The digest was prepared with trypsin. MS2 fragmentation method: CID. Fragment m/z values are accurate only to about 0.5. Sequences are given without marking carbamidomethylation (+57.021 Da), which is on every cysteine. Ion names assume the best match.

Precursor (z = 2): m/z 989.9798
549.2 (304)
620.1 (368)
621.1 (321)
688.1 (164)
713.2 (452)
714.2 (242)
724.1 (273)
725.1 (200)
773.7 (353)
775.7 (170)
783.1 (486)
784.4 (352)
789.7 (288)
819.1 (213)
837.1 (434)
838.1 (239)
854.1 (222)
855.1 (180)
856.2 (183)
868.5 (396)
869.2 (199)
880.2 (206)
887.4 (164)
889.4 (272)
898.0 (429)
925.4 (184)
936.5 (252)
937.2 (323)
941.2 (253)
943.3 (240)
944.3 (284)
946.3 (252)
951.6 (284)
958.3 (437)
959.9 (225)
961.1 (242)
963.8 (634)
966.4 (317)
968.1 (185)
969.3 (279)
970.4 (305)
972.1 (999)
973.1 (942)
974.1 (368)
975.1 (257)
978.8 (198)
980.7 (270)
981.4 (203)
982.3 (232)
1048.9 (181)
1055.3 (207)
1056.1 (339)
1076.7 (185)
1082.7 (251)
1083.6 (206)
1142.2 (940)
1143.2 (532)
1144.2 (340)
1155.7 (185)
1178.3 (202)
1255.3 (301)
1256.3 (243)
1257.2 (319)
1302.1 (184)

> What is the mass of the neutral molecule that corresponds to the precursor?
Computed: 1977.945 Da. Method: (m/z − 1.00728) × 2.

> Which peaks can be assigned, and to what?
549.2  y4
620.1  y5
724.1  b7
783.1  y6
819.1  b8-18
837.1  b8
838.1  b8 iso1
854.1  y7
898.0  y16(2+)
941.2  y8
980.7  parent-18(2+)
1055.3  y9
1142.2  y10
1143.2  y10 iso1
1178.3  b12-18
1255.3  y11
1256.3  y11 iso1

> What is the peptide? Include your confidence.
IASSDSYISNSAYANFLR
Probability correct: 0.99

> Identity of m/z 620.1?
What appears at m/z 620.1 is y5, namely the last 5 residues (ANFLR), charge 1+.

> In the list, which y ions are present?
y4, y5, y6, y7, y8, y9, y10, y11 and y16.

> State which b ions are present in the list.
b7 and b8.

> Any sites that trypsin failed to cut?
None.